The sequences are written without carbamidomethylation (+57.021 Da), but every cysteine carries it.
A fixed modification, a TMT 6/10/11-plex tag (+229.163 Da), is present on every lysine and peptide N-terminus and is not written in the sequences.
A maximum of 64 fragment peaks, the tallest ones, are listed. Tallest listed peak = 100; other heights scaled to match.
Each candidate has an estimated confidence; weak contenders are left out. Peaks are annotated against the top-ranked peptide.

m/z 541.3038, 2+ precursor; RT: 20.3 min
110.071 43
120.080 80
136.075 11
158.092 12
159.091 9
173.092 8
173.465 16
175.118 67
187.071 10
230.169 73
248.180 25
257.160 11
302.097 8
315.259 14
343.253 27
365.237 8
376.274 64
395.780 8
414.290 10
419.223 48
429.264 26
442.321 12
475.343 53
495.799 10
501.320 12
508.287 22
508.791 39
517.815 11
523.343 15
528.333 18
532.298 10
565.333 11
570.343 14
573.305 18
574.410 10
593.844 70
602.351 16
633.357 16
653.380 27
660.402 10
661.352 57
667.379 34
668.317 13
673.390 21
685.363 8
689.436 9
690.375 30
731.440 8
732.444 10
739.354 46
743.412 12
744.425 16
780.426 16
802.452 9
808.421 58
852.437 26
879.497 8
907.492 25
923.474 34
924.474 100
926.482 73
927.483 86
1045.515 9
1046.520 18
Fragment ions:
- y(1) +R, 175.118
- y(5), 668.317
- y(6) +A, 739.354
- b(1) +L, 343.253
- b(2) +A, 414.290
- b(3) +S, 501.320
- b(4) +C, 661.352
- b(5) +F, 808.421
- b(6) +V, 907.492
- y(1)-NH3, 158.092
- y(2)-NH3, 257.160
- a(1), 315.259
- a(4), 633.357
- a(5), 780.426
- a(6), 879.497
- prec-H2O++, 532.298
- imm(F), 120.080
- whole tag, 230.169
Sequences that fit: {"LASCFVR": "high, 99%"}
Modifications: only the fixed ones
Molecular formula: C45[13C]4H81N12[15N]O12S
Calculated monoisotopic mass: 1080.5953 Da
Backbone bonds with an ion: 6 of 6
Taxon: Chaetomium thermophilum
Order not shown by the fragments: none

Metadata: The sample under study is from Thermochaetoides thermophila. Sample conditions: strain: CGMCC 3.17990; material: mycelium; medium: CCM medium; time: 3 days growth; temperature: 30, 50 and 55 °C mixed in one TMT set; fraction: 14. Proteolysis was carried out with trypsin. Recorded with HCD fragmentation (instrument: Q Exactive Plus).